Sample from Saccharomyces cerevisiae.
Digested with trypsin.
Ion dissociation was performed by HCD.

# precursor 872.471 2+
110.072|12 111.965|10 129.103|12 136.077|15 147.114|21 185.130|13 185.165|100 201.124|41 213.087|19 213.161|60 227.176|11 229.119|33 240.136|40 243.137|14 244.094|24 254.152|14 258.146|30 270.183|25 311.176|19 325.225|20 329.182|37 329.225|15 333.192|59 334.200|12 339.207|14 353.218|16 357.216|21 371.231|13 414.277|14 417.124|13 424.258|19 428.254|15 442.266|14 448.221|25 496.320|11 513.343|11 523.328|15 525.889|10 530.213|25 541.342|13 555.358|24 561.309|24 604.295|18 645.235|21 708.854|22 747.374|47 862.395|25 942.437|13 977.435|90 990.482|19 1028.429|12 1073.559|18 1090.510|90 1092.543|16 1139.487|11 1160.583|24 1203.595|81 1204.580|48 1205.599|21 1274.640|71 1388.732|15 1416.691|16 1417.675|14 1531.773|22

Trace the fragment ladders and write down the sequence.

Precursor m/z = 872.471, charge = 2+, neutral mass = 1742.927 Da.

From the C-terminus, the y series, with water plus one proton (19.018) as its origin:
y1 147.114: +128.096 = K
y2 333.192: +186.078 = W
y3 448.221: +115.029 = D
y4 561.309: +113.088 = L/I
y? 747.374: +186.065 = a gap, perhaps W, or A + D, or E + G
y? 862.395: +115.021 = D
y? 977.435: +115.040 = D
y? 1090.510: +113.075 = L/I
y? 1203.595: +113.085 = L/I
y? 1274.640: +71.045 = A
y? 1531.773: +257.133 = a gap, perhaps A + W, or E + K, or R + T
Final y -> MH+: 212.16 = a gap, perhaps L/I + V

b ladder as read from the N-terminus, with a proton (1.007) as the base:
b2 213.161: +212.154 = a gap, perhaps L/I + V
b3 270.183: +57.022 = G
b4 357.216: +87.033 = S
b6 541.342: +184.126 = a gap, perhaps A + L/I

From b 357.216, y 1274.640 and the neutral mass: 113.09 = L/I

Combined: {212.154}GSLALLDD{186.065}LDWK. These steps give only the mass of each gap. Read L as L or I.

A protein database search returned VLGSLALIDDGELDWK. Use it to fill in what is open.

The gap of 212.154 is VL, calculated 212.152.
The gap of 186.065 is GE, calculated 186.064.
Calculated mass 1742.909 Da; observed 1742.927 Da.

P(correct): 0.90
Annotation: 147.114: y1, 333.192: y2, 448.221: y3, 561.309: y4, 747.374: y6, 862.395: y7, 977.435: y8, 1090.510: y9, 1203.595: y10, 1274.640: y11, 1531.773: y14, 213.161: b2, 270.183: b3, 357.216: b4, 541.342: b6, 129.103: y1-H2O, 339.207: b4-H2O, 523.328: b6-H2O, 185.165: a2, 513.343: a6, 185.130: internal-LA, 201.124: internal-SL, 227.176: internal-LI, 229.119: internal-ID, 240.136: internal-LGS-H2O, 243.137: internal-EL, 258.146: internal-LGS, 329.182: internal-GSLA, 371.231: internal-LGSL